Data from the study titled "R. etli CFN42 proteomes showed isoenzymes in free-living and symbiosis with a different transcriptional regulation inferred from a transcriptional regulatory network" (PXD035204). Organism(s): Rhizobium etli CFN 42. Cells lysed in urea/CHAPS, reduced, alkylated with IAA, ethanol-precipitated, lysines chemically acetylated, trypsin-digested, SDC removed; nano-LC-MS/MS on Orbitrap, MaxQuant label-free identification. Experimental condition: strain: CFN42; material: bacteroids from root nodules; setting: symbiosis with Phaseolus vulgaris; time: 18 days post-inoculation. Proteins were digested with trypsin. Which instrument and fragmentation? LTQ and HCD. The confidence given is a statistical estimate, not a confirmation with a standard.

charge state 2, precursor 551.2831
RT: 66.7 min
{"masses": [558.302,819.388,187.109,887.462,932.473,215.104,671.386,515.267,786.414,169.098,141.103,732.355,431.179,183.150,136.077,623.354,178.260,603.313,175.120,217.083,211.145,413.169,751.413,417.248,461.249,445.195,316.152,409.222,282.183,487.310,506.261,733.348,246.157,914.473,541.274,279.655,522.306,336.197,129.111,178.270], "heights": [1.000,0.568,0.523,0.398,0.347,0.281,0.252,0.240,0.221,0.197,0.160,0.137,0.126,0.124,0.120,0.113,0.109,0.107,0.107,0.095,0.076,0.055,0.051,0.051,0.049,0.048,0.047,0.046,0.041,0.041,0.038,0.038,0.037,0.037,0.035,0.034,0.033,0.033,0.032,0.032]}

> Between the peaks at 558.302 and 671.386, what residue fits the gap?
The observed gap, 113.084, agrees with the residue mass of leucine or isoleucine (L/I), 113.084.

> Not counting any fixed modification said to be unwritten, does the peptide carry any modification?
No, nothing to report.

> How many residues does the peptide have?
The peptide is 10 residues long.

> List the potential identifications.
#1 DVTDLPSQAR (prob. 99%)

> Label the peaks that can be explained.
175.12 (y1); 183.15 (internal LP-CO); 187.11 (a2); 211.15 (internal LP); 215.10 (b2); 217.08 (internal TD); 246.16 (y2); 279.66 (y5++); 316.15 (b3); 336.20 (y6++); 413.17 (b4-H2O); 431.18 (b4); 461.25 (y4); 541.27 (y5-NH3); 558.30 (y5); 671.39 (y6); 786.41 (y7); 887.46 (y8)
Probable co-eluting peptide: APLSEADIER/2 at m/z 550.79, with 169.10 (b2); 282.18 (b3); 417.25 (y3); 603.31 (y5); 732.36 (y6); 819.39 (y7); 932.47 (y8)